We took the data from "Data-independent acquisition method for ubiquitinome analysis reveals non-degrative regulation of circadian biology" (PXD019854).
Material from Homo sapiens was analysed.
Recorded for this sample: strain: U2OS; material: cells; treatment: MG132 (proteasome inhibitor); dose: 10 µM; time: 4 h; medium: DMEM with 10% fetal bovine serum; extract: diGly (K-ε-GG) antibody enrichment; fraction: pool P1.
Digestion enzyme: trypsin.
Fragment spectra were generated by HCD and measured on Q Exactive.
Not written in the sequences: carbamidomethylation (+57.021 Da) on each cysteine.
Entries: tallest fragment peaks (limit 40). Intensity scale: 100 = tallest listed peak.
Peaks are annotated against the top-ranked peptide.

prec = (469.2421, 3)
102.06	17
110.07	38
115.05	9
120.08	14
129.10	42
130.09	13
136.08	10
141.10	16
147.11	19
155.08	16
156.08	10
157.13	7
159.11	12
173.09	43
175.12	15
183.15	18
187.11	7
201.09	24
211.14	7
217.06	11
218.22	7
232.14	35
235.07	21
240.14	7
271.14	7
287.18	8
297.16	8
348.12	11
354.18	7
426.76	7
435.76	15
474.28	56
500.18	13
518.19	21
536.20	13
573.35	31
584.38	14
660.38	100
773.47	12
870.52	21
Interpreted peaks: 175.12 is y_1 | 232.14 is y_2 | 474.28 is y_3 | 573.35 is y_4 | 287.18 is y_4^2 | 660.38 is y_5 | 773.47 is y_6 | 870.52 is y_7 | 435.76 is y_7^2 | 201.09 is b_2 | 348.12 is b_3 | 536.20 is b_5 | 426.76 is y_7-H2O^2 | 518.19 is b_5-H2O | 173.09 is a_2 | 159.11 is int SV-CO | 183.15 is int PL-CO | 187.11 is int SV | 211.14 is int PL | 217.06 is int M(+15.99)S-H2O | 235.07 is int M(+15.99)S | 102.06 is imm E
Shortlist:
  AEM(+15.99)STPLSVK(+114.04)GR: 99%
Modifications: oxidation on M3 and a diglycine remnant of ubiquitin on K10; Bond coverage: 9 of 11; Protein: Receptor-interacting serine/threonine-protein kinase 1 (RIPK1, Q13546); Position in protein: 106-117; Organism: Homo sapiens; Observed mass: 1404.704 Da; Order not fixed by the main ion series: A1-E2, S4-T5